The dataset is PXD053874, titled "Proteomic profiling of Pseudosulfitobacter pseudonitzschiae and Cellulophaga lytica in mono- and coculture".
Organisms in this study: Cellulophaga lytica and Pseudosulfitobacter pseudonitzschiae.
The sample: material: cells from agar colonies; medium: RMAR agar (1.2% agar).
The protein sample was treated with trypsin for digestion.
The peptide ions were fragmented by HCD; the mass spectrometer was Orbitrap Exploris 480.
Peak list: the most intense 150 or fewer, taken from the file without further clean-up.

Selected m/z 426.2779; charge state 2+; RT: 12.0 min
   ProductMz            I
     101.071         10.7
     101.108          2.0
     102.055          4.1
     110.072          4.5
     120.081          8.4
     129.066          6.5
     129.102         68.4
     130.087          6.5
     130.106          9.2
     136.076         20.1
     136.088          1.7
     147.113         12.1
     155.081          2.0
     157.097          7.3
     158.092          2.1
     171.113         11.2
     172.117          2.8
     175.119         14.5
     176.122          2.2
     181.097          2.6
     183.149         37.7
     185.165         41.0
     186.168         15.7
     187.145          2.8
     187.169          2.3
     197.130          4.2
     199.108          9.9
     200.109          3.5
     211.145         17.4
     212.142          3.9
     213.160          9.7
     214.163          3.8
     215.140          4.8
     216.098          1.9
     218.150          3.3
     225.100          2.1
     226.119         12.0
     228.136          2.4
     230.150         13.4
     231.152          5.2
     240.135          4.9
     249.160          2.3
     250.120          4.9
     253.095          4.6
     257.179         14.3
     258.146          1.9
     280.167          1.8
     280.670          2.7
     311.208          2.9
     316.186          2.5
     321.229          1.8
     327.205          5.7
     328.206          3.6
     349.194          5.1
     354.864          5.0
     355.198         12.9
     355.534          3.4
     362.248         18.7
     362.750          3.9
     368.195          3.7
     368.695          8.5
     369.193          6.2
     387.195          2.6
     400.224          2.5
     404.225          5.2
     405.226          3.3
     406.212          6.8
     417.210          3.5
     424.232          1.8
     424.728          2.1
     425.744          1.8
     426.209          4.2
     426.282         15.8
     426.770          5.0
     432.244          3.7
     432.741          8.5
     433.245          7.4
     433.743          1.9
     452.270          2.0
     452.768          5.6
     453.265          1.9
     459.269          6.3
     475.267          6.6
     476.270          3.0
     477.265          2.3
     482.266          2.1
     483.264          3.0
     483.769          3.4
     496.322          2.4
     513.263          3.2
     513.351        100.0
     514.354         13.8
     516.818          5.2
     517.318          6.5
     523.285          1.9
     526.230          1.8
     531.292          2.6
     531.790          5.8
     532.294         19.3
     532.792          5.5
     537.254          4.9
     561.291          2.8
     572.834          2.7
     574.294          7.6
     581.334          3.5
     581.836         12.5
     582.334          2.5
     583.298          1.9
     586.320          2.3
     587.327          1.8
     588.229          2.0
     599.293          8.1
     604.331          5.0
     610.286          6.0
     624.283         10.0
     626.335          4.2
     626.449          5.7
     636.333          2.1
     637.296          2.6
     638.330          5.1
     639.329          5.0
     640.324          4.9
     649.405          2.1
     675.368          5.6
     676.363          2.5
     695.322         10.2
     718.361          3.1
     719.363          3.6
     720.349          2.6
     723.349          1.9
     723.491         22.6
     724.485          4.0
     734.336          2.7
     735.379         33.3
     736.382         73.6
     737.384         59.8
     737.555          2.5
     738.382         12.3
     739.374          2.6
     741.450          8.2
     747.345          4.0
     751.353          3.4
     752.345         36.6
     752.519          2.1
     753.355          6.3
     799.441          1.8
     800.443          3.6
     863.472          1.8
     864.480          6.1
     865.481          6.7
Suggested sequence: GAPIPIKR (prob. 55%)
Precursor neutral mass: 850.541 Da
Explained peaks: 101.071 -> a2; 101.108 -> immonium K; 129.066 -> b2; 158.092 -> y1-NH3; 175.119 -> y1; 176.122 -> y1 iso1; 226.119 -> b3; 257.179 -> y4++; 362.248 -> y6++; 362.750 -> y6++ iso1; 496.322 -> y4-NH3; 513.351 -> y4; 514.354 -> y4 iso1; 723.491 -> y6
Likely co-fragmented peptide: VGASMGMAK, charge 2, m/z 426.21; its peaks: 147.113 -> y1; 157.097 -> b2; 218.150 -> y2; 228.136 -> b3; 406.212 -> y4; 537.254 -> y5; 624.283 -> y6; 695.322 -> y7; 752.345 -> y8